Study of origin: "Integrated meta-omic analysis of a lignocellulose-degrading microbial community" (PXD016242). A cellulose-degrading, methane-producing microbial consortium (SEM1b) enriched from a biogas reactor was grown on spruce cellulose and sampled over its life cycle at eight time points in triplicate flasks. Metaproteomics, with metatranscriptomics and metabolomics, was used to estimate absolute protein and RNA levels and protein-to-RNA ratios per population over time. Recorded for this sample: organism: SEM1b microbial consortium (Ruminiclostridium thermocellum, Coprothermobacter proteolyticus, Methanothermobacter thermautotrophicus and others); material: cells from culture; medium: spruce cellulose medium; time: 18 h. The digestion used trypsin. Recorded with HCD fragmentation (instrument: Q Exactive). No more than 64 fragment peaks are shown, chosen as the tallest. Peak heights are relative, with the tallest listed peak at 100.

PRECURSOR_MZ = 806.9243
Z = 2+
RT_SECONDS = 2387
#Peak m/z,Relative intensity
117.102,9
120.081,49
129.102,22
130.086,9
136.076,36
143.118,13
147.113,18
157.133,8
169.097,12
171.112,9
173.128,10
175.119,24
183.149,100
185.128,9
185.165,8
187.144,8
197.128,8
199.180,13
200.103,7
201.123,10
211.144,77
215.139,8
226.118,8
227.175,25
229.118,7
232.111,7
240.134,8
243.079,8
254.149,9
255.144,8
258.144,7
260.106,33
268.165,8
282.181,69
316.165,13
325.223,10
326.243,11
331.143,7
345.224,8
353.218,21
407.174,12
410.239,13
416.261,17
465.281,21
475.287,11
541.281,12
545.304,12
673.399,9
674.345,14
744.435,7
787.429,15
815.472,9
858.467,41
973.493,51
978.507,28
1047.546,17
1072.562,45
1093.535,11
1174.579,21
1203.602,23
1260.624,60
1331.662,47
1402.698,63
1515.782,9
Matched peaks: GI-CO internal (143.12), LA-CO internal (157.13), GI internal (171.11), y1 (175.12), a2 (183.15), LA internal (185.13), AAG internal (200.10), b2 (211.14), AGM internal (260.11), b3 (282.18), a4 (325.22), AAGM internal (331.14), y3 (345.22), b4 (353.22), b5 (410.24), y4 (416.26), b6 (541.28), y5 (545.30), y6 (674.35), y7 (787.43), y8 (858.47), y9 (973.49), y10 (1072.56), y11 (1203.60), y12 (1260.62), y13 (1331.66), y14 (1402.70), y15 (1515.78)
Peptide call: PLAAGMVDALEEAGIR
Confidence in the match: very strong
Could also be: nothing close
Modifications: none
Calculated mass: 1611.8290 Da
Mass error: +3.1 ppm
Bond coverage: 14 of 15
From protein: Phosphoribosylamine--glycine ligase (purD, A3DEU8)
Protein positions: 73-88
Precursor neutral mass: 1611.834 Da
Peptide ends: one end was not made by the enzyme
Order not shown by the fragments: G14-I15